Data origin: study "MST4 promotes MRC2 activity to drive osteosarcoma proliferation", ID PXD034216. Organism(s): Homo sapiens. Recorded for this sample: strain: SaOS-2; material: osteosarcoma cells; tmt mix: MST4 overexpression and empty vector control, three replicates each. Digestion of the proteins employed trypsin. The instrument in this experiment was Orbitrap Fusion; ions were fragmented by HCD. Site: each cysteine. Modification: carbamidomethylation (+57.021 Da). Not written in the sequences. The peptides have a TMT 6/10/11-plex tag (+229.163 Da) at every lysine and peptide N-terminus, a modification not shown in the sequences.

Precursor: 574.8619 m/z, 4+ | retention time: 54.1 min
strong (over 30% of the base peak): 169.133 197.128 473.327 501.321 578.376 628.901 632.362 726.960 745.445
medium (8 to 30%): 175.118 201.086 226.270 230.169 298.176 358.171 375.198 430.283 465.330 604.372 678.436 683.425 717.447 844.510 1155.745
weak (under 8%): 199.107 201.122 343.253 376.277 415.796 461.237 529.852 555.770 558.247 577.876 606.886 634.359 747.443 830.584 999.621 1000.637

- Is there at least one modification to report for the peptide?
  No modification to report.

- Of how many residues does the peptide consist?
  Peptide length = 15 residues.

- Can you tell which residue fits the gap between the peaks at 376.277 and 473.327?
  A gap of 97.050 fits proline (P), residue mass 97.053.

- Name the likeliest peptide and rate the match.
  LSAMLVPVTPEVKPK, probability 99%

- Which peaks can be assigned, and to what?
  376.277 y1 | 473.327 y2 | 830.584 y3 | 415.796 y3^2 | 465.330 y4^2 | 529.852 y5^2 | 1155.745 y6 | 578.376 y6^2 | 628.901 y7^2 | 678.436 y8^2 | 726.960 y9^2 | 343.253 b1 | 430.283 b2 | 501.321 b3 | 632.362 b4 | 745.445 b5 | 844.510 b6 | 717.447 a5 | 169.133 int VP-28 | 197.128 int VP | 199.107 int TP | 201.122 int VT | 298.176 int PVT | 683.425 int PEVK | 230.169 whole tag